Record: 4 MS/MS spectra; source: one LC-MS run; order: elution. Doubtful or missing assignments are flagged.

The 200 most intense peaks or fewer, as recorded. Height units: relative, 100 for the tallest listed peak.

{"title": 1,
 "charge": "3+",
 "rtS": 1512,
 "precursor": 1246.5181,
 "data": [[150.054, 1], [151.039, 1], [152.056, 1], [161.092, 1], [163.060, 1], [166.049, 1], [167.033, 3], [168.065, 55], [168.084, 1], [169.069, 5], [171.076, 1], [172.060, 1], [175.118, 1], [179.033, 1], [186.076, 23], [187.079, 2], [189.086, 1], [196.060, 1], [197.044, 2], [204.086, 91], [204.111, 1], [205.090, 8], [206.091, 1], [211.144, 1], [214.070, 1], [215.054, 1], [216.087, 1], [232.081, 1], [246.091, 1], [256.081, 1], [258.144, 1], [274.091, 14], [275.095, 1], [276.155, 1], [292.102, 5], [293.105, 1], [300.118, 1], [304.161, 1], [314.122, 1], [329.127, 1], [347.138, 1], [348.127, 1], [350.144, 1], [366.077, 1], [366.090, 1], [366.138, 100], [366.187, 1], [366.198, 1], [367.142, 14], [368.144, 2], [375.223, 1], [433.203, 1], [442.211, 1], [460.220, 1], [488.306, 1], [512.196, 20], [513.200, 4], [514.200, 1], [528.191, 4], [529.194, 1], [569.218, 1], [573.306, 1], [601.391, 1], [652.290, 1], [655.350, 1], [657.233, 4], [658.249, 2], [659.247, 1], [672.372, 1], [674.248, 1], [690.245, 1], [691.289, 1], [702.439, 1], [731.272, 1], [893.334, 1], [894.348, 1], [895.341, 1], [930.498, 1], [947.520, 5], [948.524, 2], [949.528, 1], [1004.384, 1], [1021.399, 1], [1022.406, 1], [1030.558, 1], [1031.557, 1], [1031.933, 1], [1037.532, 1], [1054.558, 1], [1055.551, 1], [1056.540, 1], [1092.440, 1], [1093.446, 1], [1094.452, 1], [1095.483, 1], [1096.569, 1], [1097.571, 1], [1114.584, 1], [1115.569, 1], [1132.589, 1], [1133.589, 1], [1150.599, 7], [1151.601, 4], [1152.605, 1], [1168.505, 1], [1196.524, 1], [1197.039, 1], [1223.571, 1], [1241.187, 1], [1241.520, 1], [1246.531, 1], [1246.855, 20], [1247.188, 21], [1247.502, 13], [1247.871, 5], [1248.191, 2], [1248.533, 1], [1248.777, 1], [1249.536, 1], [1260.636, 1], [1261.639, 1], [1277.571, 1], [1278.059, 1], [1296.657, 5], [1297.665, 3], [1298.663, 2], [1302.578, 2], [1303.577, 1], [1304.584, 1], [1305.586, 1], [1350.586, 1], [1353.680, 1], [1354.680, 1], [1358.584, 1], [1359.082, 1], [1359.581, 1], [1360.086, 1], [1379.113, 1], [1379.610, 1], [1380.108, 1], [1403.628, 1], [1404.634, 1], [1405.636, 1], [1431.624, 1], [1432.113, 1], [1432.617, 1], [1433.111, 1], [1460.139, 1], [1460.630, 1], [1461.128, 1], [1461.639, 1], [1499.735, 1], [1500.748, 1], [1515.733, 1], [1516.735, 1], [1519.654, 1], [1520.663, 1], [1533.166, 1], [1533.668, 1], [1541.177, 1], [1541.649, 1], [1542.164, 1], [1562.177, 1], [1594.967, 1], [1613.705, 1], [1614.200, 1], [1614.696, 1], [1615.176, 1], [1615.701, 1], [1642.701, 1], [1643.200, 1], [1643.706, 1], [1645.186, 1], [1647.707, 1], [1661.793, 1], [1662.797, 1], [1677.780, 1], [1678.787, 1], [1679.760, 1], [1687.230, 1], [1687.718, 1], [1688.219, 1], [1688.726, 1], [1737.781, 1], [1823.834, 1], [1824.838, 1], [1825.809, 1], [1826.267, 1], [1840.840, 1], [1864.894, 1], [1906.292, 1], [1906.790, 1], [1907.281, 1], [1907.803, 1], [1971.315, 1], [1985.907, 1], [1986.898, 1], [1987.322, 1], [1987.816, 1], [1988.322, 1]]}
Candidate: none found

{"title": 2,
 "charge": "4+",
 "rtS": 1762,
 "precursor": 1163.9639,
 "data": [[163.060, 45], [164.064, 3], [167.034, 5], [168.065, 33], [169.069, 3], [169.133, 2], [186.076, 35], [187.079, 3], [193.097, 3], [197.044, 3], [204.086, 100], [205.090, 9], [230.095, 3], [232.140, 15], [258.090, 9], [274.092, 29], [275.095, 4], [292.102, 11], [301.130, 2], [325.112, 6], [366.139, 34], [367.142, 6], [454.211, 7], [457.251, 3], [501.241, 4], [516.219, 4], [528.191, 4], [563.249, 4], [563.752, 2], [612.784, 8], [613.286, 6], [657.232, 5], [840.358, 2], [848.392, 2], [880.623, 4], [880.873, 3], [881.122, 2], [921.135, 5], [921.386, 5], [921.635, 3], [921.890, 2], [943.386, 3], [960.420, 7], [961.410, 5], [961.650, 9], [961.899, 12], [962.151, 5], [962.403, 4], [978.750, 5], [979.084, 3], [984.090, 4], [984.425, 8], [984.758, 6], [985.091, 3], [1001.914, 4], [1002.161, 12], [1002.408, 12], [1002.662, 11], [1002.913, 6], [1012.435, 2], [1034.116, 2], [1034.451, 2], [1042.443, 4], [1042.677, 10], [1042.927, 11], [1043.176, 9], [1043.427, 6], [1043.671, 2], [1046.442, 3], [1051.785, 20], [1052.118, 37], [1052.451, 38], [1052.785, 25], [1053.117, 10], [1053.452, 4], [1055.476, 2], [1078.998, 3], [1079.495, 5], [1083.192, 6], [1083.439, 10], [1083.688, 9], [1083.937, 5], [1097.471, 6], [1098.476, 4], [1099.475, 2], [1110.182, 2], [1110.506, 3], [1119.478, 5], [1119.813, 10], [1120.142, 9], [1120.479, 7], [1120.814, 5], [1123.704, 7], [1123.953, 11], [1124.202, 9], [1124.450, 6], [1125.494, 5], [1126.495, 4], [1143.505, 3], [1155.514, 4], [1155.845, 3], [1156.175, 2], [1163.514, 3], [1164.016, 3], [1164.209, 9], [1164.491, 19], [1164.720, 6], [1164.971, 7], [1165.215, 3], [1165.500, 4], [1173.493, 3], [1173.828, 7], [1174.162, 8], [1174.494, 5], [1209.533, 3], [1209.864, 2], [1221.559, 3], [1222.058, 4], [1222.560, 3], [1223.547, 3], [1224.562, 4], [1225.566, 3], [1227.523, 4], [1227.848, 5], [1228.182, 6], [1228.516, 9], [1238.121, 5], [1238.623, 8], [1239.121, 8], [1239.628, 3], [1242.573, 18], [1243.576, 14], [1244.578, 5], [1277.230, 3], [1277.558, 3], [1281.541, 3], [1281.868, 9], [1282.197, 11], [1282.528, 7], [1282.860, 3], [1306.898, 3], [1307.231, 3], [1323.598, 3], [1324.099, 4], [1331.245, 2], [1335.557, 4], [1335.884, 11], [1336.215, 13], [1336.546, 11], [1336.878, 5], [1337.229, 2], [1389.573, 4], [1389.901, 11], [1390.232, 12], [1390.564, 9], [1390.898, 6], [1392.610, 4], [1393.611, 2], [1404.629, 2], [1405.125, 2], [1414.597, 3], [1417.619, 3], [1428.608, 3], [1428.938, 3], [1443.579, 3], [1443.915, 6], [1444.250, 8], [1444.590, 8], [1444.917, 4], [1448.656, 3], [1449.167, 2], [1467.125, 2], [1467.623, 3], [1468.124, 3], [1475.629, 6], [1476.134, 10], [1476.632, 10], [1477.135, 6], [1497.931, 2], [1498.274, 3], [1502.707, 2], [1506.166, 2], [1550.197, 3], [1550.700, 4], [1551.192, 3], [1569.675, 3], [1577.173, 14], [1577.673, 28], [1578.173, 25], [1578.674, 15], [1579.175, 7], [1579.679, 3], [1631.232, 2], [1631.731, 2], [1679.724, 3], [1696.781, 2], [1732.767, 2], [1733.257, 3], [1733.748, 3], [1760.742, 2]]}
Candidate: GYYNQSEAGSHTLQWMHGC[Carbamidomethyl]ELGPDGR plus an N-glycan near 1703 Da; its composition is open
Posterior probability: 0.90
Fragment matches: {"232.140": "y2", "501.241": "y5", "960.420": "y9", "1097.471": "y10", "1414.597": "y12", "943.386": "y9-NH3", "193.097": "a2", "168.065": "ox HexNAc-2H2O", "186.076": "ox HexNAc-H2O", "204.086": "ox HexNAc", "366.139": "ox HexHexNAc", "528.191": "ox Hex2HexNAc", "984.090": "Y0^3+", "1051.785": "Y1^3+", "1173.493": "Y3^3+", "1475.629": "Y0^2+", "1577.173": "Y1^2+", "169.069": "ox HexNAc-2H2O isotope", "187.079": "ox HexNAc-H2O isotope", "205.090": "ox HexNAc isotope", "367.142": "ox HexHexNAc isotope", "984.425": "Y0^3+ isotope", "984.758": "Y0^3+ 2nd isotope", "985.091": "Y0^3+ 3rd isotope", "1052.118": "Y1^3+ isotope", "1052.451": "Y1^3+ 2nd isotope", "1052.785": "Y1^3+ 3rd isotope", "1098.476": "y10 isotope", "1099.475": "y10 2nd isotope", "1173.828": "Y3^3+ isotope", "1174.162": "Y3^3+ 2nd isotope", "1174.494": "Y3^3+ 3rd isotope", "1476.134": "Y0^2+ isotope", "1476.632": "Y0^2+ 2nd isotope", "1477.135": "Y0^2+ 3rd isotope", "1577.673": "Y1^2+ isotope", "1578.173": "Y1^2+ 2nd isotope", "1578.674": "Y1^2+ 3rd isotope"}

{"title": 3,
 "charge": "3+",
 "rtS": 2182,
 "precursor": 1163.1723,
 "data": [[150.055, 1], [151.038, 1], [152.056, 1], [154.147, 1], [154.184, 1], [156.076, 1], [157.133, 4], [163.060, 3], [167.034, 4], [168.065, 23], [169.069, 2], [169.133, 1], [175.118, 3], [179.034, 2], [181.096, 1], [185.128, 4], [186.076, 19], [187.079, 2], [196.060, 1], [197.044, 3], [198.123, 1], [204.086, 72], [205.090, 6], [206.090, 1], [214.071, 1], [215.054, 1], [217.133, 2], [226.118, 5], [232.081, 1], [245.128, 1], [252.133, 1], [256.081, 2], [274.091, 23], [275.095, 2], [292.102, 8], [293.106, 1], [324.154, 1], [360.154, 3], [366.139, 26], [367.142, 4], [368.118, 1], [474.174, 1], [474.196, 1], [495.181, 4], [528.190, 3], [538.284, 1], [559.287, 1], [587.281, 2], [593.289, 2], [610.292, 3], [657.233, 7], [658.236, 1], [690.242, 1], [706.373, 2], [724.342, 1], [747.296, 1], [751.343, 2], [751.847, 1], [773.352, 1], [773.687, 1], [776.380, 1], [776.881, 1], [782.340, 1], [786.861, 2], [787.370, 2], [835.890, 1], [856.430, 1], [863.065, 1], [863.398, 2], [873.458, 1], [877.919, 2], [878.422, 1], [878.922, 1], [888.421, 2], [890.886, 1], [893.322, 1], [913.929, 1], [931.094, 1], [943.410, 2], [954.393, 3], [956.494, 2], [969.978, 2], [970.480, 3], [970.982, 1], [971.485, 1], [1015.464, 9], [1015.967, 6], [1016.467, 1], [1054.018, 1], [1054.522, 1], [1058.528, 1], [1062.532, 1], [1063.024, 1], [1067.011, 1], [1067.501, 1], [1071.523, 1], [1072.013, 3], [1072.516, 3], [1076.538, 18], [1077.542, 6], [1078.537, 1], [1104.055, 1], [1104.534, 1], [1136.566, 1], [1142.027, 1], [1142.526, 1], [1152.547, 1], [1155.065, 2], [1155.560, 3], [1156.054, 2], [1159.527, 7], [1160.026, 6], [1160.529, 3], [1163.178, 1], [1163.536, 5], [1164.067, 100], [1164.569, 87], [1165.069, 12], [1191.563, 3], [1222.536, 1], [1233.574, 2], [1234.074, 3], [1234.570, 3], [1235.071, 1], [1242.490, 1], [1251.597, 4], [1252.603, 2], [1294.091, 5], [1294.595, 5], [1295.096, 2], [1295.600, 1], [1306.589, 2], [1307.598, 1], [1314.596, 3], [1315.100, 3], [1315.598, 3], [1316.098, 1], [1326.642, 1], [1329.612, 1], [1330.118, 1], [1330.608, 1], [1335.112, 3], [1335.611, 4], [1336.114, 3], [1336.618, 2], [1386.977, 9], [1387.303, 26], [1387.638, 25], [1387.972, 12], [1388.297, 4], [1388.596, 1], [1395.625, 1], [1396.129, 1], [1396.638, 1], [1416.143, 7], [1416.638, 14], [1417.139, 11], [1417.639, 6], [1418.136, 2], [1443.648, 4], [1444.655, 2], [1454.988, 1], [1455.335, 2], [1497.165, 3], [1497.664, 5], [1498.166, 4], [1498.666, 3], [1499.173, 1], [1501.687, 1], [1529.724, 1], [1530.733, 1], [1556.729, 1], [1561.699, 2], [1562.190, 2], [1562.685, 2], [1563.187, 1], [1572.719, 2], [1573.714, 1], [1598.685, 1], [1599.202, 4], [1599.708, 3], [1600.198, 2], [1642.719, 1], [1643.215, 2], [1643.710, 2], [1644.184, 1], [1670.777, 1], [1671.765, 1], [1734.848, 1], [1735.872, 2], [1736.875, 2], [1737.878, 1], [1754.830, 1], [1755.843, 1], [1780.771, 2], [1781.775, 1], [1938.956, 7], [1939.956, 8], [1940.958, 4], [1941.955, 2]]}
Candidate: ALPQPQN[Glycan:HexNAc4Hex4NeuAc1]VTSLLGC[Carbamidomethyl]TH
Posterior probability: 0.90
Mods: an N-glycan of composition HexNAc4Hex4NeuAc1 on N7 and carbamidomethylation on C14
Formula: C141H231N27O72S
Precursor error: -0.4 ppm
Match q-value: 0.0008
Stretches of unproven order: A1-L2, P3-Q4, P5-V8, T9-L12, G13-T15
Fragment matches: {"156.076": "y1", "474.174": "y4", "888.421": "y8", "1326.642": "y12", "776.380": "y14^2+", "185.128": "b2", "157.133": "a2", "168.065": "ox HexNAc-2H2O", "186.076": "ox HexNAc-H2O", "204.086": "ox HexNAc", "274.091": "ox NeuAc-H2O", "292.102": "ox NeuAc", "366.139": "ox HexHexNAc", "528.190": "ox Hex2HexNAc", "657.233": "ox HexHexNAcNeuAc", "969.978": "Y1^2+", "1071.523": "Y2^2+", "1152.547": "Y3^2+", "1233.574": "Y4^2+", "1314.596": "Y5^2+", "1735.872": "Y0", "1938.956": "Y1", "198.123": "internal PQ-CO", "226.118": "internal PQ", "169.069": "ox HexNAc-2H2O isotope", "187.079": "ox HexNAc-H2O isotope", "205.090": "ox HexNAc isotope", "206.090": "ox HexNAc 2nd isotope", "275.095": "ox NeuAc-H2O isotope", "293.106": "ox NeuAc isotope", "367.142": "ox HexHexNAc isotope", "658.236": "ox HexHexNAcNeuAc isotope", "776.881": "y14^2+ isotope", "970.480": "Y1^2+ isotope", "970.982": "Y1^2+ 2nd isotope", "971.485": "Y1^2+ 3rd isotope", "1234.074": "Y4^2+ isotope", "1234.570": "Y4^2+ 2nd isotope", "1235.071": "Y4^2+ 3rd isotope", "1315.100": "Y5^2+ isotope", "1315.598": "Y5^2+ 2nd isotope", "1316.098": "Y5^2+ 3rd isotope", "1736.875": "Y0 isotope", "1737.878": "Y0 2nd isotope", "1939.956": "Y1 isotope", "1940.958": "Y1 2nd isotope", "1941.955": "Y1 3rd isotope"}

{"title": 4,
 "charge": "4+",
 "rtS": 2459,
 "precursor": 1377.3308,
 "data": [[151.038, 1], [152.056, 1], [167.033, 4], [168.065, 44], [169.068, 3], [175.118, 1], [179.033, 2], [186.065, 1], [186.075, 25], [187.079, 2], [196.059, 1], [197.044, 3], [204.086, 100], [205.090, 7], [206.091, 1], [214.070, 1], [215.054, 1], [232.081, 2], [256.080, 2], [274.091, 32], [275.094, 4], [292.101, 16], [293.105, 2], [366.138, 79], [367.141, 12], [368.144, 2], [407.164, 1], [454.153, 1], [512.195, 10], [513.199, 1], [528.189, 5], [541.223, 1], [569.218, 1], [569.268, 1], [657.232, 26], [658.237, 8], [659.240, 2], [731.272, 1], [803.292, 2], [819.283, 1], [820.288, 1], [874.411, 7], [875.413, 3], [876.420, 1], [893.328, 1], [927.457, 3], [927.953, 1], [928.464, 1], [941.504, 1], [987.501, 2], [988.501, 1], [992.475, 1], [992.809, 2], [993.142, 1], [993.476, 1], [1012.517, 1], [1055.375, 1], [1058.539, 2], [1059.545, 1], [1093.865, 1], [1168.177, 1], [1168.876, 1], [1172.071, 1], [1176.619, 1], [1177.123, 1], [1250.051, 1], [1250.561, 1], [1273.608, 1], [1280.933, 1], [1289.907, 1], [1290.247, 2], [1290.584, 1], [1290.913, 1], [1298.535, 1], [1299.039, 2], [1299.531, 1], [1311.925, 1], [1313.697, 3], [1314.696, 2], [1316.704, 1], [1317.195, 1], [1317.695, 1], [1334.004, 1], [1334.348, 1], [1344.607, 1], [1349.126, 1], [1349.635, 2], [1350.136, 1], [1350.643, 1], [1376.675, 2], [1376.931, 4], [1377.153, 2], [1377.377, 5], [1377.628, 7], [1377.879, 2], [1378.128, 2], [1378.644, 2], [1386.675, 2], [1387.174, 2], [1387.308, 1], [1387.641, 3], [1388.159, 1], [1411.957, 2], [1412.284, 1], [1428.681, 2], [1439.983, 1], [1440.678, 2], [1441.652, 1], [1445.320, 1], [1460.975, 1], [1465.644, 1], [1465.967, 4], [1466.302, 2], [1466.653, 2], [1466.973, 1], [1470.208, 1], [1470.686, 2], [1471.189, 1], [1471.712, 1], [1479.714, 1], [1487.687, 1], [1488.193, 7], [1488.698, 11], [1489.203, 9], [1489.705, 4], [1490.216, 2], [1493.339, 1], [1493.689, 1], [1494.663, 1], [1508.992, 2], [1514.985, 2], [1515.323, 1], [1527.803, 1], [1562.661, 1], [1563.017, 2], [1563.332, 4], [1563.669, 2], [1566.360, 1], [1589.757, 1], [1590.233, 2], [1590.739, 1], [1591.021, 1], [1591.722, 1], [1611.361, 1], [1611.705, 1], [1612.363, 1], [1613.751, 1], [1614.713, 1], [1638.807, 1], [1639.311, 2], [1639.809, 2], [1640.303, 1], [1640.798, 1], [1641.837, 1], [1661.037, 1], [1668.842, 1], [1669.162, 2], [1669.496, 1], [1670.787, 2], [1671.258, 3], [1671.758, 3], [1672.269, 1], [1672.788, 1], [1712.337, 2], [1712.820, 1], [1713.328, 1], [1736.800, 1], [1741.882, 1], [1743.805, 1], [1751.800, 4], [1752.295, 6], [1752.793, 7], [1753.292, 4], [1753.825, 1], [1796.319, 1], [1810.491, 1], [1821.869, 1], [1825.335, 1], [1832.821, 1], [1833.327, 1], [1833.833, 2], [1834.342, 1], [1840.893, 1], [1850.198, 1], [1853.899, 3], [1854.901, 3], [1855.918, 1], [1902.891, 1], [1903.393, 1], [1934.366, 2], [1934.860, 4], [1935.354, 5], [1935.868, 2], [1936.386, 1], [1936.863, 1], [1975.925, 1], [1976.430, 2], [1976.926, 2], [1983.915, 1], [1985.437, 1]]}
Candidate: NISDGFDGIPDNVDAALALPAHSYSGR with an N-glycan of about 2733 Da, composition not settled, taking the precursor as the M+1 isotope peak
Posterior probability: 0.90
Fragment matches: {"874.411": "y8", "987.501": "y9", "1058.539": "y10", "1313.697": "y13", "1641.837": "y16", "1853.899": "y18", "927.457": "y18^2+", "168.065": "ox HexNAc-2H2O", "186.075": "ox HexNAc-H2O", "204.086": "ox HexNAc", "274.091": "ox NeuAc-H2O", "292.101": "ox NeuAc", "366.138": "ox HexHexNAc", "512.195": "ox HexHexNAcFuc", "528.189": "ox Hex2HexNAc", "657.232": "ox HexHexNAcNeuAc", "992.475": "Y1^3+", "1386.675": "Y0^2+", "1488.193": "Y1^2+", "1589.757": "Y2^2+", "1751.800": "Y4^2+", "1832.821": "Y5^2+", "541.223": "internal PDNVD", "169.068": "ox HexNAc-2H2O isotope", "187.079": "ox HexNAc-H2O isotope", "205.090": "ox HexNAc isotope", "206.091": "ox HexNAc 2nd isotope", "275.094": "ox NeuAc-H2O isotope", "293.105": "ox NeuAc isotope", "367.141": "ox HexHexNAc isotope", "368.144": "ox HexHexNAc 2nd isotope", "513.199": "ox HexHexNAcFuc isotope", "658.237": "ox HexHexNAcNeuAc isotope", "659.240": "ox HexHexNAcNeuAc 2nd isotope", "875.413": "y8 isotope", "876.420": "y8 2nd isotope", "927.953": "y18^2+ isotope", "988.501": "y9 isotope", "992.809": "Y1^3+ isotope", "993.142": "Y1^3+ 2nd isotope", "993.476": "Y1^3+ 3rd isotope", "1059.545": "y10 isotope", "1314.696": "y13 isotope", "1387.174": "Y0^2+ isotope", "1488.698": "Y1^2+ isotope", "1489.203": "Y1^2+ 2nd isotope", "1489.705": "Y1^2+ 3rd isotope", "1752.295": "Y4^2+ isotope", "1752.793": "Y4^2+ 2nd isotope", "1753.292": "Y4^2+ 3rd isotope", "1833.327": "Y5^2+ isotope", "1833.833": "Y5^2+ 2nd isotope", "1834.342": "Y5^2+ 3rd isotope", "1854.901": "y18 isotope", "1855.918": "y18 2nd isotope"}

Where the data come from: Digest: trypsin. Precursor fragmentation: HCD.